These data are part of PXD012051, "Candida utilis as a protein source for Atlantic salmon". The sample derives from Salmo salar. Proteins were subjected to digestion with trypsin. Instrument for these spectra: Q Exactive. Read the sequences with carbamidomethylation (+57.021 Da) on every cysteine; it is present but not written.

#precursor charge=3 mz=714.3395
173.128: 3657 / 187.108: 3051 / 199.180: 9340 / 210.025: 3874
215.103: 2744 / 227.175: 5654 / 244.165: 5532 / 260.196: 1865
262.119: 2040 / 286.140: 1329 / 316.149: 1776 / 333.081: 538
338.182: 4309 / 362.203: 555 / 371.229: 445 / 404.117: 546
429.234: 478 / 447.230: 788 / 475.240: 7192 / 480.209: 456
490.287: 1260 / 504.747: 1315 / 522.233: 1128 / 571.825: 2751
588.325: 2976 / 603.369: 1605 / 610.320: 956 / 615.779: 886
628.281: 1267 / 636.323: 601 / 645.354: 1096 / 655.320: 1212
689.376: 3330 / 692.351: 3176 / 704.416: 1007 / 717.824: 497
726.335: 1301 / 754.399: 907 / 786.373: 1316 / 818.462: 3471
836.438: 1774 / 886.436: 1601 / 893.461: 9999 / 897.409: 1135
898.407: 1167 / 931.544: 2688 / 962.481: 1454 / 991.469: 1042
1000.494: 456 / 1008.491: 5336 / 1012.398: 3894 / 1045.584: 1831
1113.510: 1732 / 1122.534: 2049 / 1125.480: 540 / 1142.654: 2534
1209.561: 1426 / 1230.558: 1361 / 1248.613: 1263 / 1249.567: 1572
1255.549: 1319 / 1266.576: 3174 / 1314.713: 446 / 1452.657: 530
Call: ILFNSDGQGSNN(deam)GFTIHYR (secure, 99%)
Mods: deamidation on N12
Elemental formula: C94H137N27O31
Monoisotopic mass: 2139.9974 Da
Share of listed intensity explained: 47%
Cleavages seen: 12 of 18
Protein's organism: Salmo salar
Stretches of unproven order: F3-D6, G7-Q8, Y18-R19
Peak identities:
199.18: a2
227.18: b2
262.12: int. FN
338.18: y2
447.23: y7^2+
475.24: y3
504.75: y8^2+
588.33: y4
689.38: y5
717.82: y13-NH3^2+
726.34: y13^2+
836.44: y6
893.46: y7
991.47: y8-NH3
1008.49: y8
1122.53: y9
1209.56: y10
1249.57: y11-NH3
1266.58: y11